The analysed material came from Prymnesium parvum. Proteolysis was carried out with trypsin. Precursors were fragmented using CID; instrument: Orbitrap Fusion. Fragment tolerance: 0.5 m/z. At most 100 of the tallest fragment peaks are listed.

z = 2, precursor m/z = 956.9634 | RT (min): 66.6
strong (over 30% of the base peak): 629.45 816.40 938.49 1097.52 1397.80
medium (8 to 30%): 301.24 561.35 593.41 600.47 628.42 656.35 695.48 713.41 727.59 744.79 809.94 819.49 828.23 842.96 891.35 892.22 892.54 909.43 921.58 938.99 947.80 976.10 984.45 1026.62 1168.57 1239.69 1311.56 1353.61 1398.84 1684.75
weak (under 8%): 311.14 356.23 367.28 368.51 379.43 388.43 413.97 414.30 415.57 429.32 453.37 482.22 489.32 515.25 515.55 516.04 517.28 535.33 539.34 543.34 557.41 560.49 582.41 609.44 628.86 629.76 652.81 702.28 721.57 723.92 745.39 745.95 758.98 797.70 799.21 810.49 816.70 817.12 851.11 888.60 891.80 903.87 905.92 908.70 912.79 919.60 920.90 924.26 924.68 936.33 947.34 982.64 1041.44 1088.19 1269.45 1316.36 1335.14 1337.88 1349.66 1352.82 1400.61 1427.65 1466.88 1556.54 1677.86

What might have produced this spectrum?
1) MPPYANAAPAPLASNGGASR	99%

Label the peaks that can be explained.
1097.52: y12+
816.40: b8+
1168.57: y13+
1239.69: y14+
656.35: b6-H2O+
1353.61: y15+
947.80: prec-H2O++
1684.75: y18+
891.35: y19++
561.35: y6+
842.96: y18++
984.45: b10+
702.28: y8-NH3+
799.21: b8-NH3+
745.39: b7+
489.32: b4+